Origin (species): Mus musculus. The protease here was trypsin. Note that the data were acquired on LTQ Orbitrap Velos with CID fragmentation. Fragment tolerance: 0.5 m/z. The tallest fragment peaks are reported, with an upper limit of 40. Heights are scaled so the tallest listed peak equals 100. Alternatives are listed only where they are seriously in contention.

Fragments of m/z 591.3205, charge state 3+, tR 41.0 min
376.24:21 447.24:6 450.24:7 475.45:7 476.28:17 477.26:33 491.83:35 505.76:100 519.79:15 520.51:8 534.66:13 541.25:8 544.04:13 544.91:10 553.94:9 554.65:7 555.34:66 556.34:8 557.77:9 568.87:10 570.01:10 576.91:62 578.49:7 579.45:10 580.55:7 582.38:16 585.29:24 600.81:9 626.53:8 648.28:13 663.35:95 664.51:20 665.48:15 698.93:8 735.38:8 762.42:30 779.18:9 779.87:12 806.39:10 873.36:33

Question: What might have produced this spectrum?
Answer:
  (+229.16)-MC(+125.05)VNAHVWTK(+229.16) (confident)

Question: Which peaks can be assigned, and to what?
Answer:
ion	m/z
y1	376.24
y5^2+	450.24
y2	477.26
b6^2+	505.76
b7^2+	555.34
p-H2O^3+	585.29
b8^2+	648.28
y3	663.35
y3 M+1	664.51
b9^2+	698.93
y4	762.42
b5	873.36

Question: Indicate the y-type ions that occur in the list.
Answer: y1, y2, y3, y4 and y5.

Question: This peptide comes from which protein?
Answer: Oxysterol-binding protein-related protein 11 (Osbpl11, Q8CI95), residues 532 to 541.

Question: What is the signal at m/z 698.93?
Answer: The annotation at m/z 698.93 is b9^2+, which stands for the first 9 residues (MCVNAHVWT), charge 2+.